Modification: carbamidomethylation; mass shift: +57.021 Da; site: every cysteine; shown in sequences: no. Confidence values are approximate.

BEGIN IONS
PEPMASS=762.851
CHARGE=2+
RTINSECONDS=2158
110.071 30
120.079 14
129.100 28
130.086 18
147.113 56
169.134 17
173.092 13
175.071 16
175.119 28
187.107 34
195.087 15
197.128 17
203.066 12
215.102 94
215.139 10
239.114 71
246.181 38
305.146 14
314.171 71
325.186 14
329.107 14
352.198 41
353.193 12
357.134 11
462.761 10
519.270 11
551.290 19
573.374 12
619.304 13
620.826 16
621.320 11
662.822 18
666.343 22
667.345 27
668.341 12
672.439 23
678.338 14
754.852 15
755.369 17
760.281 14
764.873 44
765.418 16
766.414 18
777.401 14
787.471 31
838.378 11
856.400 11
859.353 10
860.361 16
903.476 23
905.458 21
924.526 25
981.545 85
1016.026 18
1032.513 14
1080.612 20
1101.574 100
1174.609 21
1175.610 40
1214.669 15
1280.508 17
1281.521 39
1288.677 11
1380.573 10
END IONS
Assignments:
147.113: y1
246.181: y2
110.071: immonium H
129.100: y1-H2O
666.343: y6
130.086: y1-NH3
175.071: a2
765.418: y7
120.079: immonium F
329.107: b4-H2O
760.281: b7
203.066: b2
519.270: y5
859.353: b8
Possible peptides:
1) DSSGFEHVFSGEVK [0.90]
PTMs: none
Calculated mass: 1523.6892 Da
Share of listed intensity explained: 19%
Bond coverage: 6 of 13
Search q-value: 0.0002
Source protein: Uridylate-specific endoribonuclease (ENDOU, A6QLQ8)
Taxon: Bos taurus
Neutral mass: 1523.687 Da

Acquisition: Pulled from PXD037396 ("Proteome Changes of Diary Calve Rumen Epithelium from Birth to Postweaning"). The sample originates from Bos taurus. Sample conditions: strain: Holstein; material: rumen epithelium. Enzyme used for proteolysis: trypsin. Setup: Q Exactive HF, HCD.